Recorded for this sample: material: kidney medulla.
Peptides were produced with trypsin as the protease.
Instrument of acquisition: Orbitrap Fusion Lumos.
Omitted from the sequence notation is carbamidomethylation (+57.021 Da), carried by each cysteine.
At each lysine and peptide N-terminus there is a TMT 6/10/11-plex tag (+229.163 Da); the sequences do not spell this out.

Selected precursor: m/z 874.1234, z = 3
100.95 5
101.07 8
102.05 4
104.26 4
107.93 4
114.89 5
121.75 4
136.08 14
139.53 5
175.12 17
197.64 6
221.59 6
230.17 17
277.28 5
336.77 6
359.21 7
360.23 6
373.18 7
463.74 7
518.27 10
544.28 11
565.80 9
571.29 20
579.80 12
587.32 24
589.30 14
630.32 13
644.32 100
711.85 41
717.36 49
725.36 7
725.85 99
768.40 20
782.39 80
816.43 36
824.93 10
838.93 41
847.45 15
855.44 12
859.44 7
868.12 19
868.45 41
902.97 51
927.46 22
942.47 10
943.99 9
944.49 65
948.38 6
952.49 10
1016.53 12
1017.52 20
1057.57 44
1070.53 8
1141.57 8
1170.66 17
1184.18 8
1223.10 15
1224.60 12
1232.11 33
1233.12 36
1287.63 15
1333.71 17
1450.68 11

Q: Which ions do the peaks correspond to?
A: 175.12: y1 +R; 518.27: y4 +QNT; 589.30: y5 +A; 717.36: y6 +Q; 816.43: y7 +V; 944.49: y8 +Q; 1057.57: y9 +L; 1170.66: y10 +L; 1333.71: y11 +Y; 1017.52: y17++; 359.21: b1 +E; 587.32: b3 +LD; 544.28: b7++; 579.80: b8++ +A; 1287.63: b9 +E; 644.32: b9++; 725.85: b10++ +Y; 782.39: b11++ +L; 838.93: b12++ +L; 902.97: b13++ +Q; 952.49: b14++ +V; 1016.53: b15++ +Q; 373.18: y3-NH3; 571.29: y5-H2O; 927.46: y8-NH3; 463.74: y8-H2O++; 855.44: b5-NH3; 942.47: b6-NH3; 1070.53: b7-NH3; 1141.57: b8-NH3; 943.99: b14-NH3++; 868.12: precursor-H2O+++; 868.45: precursor-NH3+++; 101.07: Q immonium; 102.05: E immonium; 136.08: Y immonium; 230.17: cleaved tag

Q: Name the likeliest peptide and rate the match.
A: ELDRESQAEYLLQVQAQNTR
Reliability: confident

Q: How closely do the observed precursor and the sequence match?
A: From the calculated m/z, 874.1225, an error of +1.1 ppm follows.

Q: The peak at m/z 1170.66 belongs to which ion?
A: Assignment for m/z 1170.66: y10, i.e. the last 10 residues (LLQVQAQNTR), charge 1+.

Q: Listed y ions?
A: y1, y4, y5, y6, y7, y8, y9, y10, y11 and y17.

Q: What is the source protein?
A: Cadherin domain-containing protein (CDH16, A0ABI7W4K3), residues 293 to 312.